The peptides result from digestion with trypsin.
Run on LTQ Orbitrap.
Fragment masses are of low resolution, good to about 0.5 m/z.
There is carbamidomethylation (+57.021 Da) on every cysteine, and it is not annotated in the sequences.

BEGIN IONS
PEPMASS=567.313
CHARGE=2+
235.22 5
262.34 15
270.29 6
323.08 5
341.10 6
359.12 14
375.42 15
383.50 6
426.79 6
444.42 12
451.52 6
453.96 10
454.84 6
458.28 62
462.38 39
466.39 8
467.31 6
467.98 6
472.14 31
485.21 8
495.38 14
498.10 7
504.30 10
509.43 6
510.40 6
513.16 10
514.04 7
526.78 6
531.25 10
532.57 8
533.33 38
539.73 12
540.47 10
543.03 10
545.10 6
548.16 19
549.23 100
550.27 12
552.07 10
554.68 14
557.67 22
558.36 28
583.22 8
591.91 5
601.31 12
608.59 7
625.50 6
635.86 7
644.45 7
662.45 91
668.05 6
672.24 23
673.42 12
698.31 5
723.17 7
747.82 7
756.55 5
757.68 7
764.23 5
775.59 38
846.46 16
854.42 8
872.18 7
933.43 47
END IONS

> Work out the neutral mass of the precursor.
It is 1132.611 Da, since (m/z − 1.00728) × 2 gives that value.

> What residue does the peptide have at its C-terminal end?
The residue is arginine (R).

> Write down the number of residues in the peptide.
It has 11 residues.

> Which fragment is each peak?
y2 +SR 262.34
y3 +I 375.42
y4 +S 462.38
y5 +A 533.33
y6 +E 662.45
y7 +I 775.59
y8 +A 846.46
y9 +S 933.43
b4 359.12
b5 +I 472.14
b6 +E 601.31
b7 +A 672.24
b3-H2O 270.29
b4-H2O 341.10
b6-H2O 583.22
b9-H2O 854.42
p-H2O++ 558.36
b7 isotope 673.42

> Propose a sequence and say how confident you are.
LSSAIEASISR, 99%

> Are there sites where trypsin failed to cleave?
Missed cleavages: none.

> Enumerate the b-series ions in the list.
b4, b5, b6 and b7.

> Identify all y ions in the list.
y2, y3, y4, y5, y6, y7, y8 and y9.

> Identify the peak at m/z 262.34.
The ion y2 gives the peak at m/z 262.34; it corresponds to the last 2 residues (SR), charge 1+.